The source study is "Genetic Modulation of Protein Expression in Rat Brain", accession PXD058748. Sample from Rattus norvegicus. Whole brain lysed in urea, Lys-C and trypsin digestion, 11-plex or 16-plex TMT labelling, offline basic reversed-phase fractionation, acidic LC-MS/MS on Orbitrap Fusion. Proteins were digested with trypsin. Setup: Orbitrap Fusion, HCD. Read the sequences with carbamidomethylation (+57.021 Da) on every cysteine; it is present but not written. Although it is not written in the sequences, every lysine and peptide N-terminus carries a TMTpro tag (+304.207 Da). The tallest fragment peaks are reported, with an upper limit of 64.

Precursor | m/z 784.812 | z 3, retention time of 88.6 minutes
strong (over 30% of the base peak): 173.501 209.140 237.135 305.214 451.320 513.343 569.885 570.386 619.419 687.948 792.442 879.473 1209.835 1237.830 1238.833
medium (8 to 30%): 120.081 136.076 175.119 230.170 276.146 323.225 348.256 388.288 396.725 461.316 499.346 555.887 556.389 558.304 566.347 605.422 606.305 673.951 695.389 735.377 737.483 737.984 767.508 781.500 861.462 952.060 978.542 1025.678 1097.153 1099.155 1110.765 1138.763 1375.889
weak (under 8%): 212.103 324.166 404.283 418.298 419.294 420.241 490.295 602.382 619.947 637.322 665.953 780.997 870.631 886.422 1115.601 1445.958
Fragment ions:
* 451.32 = y1 +K
* 566.35 = y2 +D
* 695.39 = y3 +E
* 792.44 = y4 +P
* 396.73 = y4(2+)
* 879.47 = y5 +S
* 978.54 = y6 +V
* 1115.60 = y7 +H
* 558.30 = y7(2+)
* 461.32 = b1 +R
* 1025.68 = b6
* 513.34 = b6(2+)
* 1138.76 = b7 +L
* 569.89 = b7(2+)
* 1237.83 = b8 +V
* 619.42 = b8(2+)
* 687.95 = b9(2+) +H
* 737.48 = b10(2+) +V
* 781.00 = b11(2+) +S
* 861.46 = y5-18
* 767.51 = b4-17
* 1110.77 = a7
* 1209.84 = a8
* 209.14 = int VH-28
* 237.14 = int VH
* 324.17 = int HVS
* 305.21 = cleaved tag
* 570.39 = b7(2+) M+1
* 737.98 = b10(2+) M+1
* 1238.83 = b8 M+1
Assignment: RPLILQLVHVSPEDK (near certain, 99%)
Cleavages seen: 10 of 14
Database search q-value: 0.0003
Protein match: Dynamin-1-like protein (Dnm1l, O35303)
Organism: Rattus norvegicus
Residues the ladder does not order: P2-Q6